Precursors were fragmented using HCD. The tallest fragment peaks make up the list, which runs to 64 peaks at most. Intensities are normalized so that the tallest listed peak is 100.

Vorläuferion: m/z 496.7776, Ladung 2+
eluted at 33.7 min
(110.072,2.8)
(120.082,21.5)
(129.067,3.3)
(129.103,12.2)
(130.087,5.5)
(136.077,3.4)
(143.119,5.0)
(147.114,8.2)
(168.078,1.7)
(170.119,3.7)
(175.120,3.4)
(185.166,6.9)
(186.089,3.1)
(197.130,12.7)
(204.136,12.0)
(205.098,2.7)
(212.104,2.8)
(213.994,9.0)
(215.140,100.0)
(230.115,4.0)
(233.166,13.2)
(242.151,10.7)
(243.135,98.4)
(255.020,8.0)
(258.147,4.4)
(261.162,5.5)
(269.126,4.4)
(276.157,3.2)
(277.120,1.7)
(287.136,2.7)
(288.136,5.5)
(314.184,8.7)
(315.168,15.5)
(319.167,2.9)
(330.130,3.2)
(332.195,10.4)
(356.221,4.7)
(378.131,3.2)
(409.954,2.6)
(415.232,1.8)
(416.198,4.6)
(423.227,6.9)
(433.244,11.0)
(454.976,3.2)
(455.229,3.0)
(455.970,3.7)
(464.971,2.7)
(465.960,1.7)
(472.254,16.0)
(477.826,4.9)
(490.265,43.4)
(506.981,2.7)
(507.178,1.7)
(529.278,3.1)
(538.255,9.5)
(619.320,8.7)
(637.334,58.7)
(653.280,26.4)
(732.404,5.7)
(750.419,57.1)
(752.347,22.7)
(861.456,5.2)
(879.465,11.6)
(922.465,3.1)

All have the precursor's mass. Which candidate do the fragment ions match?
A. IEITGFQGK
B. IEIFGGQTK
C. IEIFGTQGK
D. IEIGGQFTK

C, namely IEIFGTQGK. Looking at matched b and y ions, we get 9 for A, 9 for B, 11 for C and 7 for D.

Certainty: near certain
Ion assignments:
- 147.114: y1
- 204.136: y2
- 332.195: y3
- 433.244: y4
- 490.265: y5
- 637.334: y6
- 319.167: y6 2+
- 750.419: y7
- 879.465: y8
- 243.135: b2
- 356.221: b3
- 129.103: y1-H2O
- 130.087: y1-NH3
- 314.184: y3-H2O
- 315.168: y3-NH3
- 415.232: y4-H2O
- 472.254: y5-H2O
- 619.320: y6-H2O
- 732.404: y7-H2O
- 861.456: y8-H2O
- 215.140: a2
- 186.089: internal QG
- 205.098: internal FG
- 212.104: internal TQ-H2O
- 230.115: internal TQ
- 233.166: internal IF-CO
- 261.162: internal IF
- 269.126: internal GTQ-H2O
- 287.136: internal GTQ
- 120.082: F immonium